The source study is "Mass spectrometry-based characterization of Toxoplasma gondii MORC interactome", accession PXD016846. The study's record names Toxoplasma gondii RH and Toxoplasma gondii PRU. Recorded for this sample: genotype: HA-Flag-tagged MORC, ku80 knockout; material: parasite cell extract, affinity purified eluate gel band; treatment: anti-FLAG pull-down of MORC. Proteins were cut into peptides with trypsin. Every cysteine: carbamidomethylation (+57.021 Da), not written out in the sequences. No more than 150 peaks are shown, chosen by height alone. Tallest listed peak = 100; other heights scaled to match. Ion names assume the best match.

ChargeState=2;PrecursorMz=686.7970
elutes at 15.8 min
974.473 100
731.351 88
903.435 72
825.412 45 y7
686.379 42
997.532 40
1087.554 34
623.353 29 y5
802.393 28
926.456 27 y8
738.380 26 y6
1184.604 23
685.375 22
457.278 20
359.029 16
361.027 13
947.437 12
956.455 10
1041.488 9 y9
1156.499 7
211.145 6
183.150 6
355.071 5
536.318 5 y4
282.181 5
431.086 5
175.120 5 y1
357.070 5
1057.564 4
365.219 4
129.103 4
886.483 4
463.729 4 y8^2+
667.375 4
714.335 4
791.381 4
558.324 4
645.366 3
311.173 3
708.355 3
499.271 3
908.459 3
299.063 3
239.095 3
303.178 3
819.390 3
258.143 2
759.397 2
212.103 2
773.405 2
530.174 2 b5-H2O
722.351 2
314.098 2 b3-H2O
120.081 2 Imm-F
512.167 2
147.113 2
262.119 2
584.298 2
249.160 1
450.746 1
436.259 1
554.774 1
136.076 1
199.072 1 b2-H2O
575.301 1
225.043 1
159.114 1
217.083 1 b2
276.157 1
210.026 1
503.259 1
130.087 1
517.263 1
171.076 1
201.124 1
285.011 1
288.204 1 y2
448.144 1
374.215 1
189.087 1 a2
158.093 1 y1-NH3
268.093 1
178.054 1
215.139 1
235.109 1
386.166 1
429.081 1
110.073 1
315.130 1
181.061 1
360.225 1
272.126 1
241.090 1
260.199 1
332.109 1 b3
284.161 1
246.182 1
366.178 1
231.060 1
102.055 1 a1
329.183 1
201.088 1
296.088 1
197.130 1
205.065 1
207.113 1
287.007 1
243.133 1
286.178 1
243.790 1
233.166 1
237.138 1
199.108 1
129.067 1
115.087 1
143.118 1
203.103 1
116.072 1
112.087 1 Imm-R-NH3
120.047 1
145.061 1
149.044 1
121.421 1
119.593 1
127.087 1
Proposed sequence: ESDDTSDSTFLR
Confidence: 99%
Error: +0.3 ppm
Intensity explained: 19%
Measured neutral mass: 1371.579 Da
Residues whose order the peaks leave open: E1-S2, T9-F10
Probably co-isolated: SVPLATAPMAEQR (2+), giving b3 284.161, y2 303.178, y4 503.259, y6 731.351, y7 802.393, y8 903.435, y9 974.473, y10 1087.554, y11 1184.604